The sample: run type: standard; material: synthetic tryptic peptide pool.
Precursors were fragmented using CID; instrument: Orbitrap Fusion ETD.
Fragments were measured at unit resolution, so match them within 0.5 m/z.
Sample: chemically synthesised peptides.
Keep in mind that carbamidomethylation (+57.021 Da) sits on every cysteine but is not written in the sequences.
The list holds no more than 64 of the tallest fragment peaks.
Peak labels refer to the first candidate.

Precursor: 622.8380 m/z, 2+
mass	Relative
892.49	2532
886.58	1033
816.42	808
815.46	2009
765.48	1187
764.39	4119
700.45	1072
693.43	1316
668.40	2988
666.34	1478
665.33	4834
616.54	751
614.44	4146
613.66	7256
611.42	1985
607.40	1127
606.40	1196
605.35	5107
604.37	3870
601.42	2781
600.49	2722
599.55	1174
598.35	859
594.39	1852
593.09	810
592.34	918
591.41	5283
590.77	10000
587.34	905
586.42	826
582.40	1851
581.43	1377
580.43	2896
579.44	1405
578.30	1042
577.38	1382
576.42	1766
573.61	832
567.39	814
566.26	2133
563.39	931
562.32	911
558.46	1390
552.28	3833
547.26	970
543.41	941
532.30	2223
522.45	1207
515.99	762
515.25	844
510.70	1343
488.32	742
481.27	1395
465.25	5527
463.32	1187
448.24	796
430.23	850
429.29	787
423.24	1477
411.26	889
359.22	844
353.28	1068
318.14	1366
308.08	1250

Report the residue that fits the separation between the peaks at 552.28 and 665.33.
Taking the difference yields 113.05, in agreement with leucine or isoleucine (L/I), residue mass 113.08.

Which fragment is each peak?
423.24 y3 | 552.28 y4 | 665.33 y5 | 764.39 y6 | 892.49 y7 | 353.28 b3 | 481.27 b4 | 580.43 b5 | 693.43 b6 | 463.32 b4-H2O | 562.32 b5-H2O | 563.39 b5-NH3 | 613.66 prec-H2O^2 | 581.43 b5 isotope | 666.34 y5 isotope | 765.48 y6 isotope

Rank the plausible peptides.
(pyro)-QLKQVIETM(ox)R
Estimated confidence: 0.99

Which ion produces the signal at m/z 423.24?
The ion observed at m/z 423.24 is y3. It represents the last 3 residues (TMR), charge 1+.

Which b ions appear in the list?
b3, b4, b5 and b6.

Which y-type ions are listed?
y3, y4, y5, y6 and y7.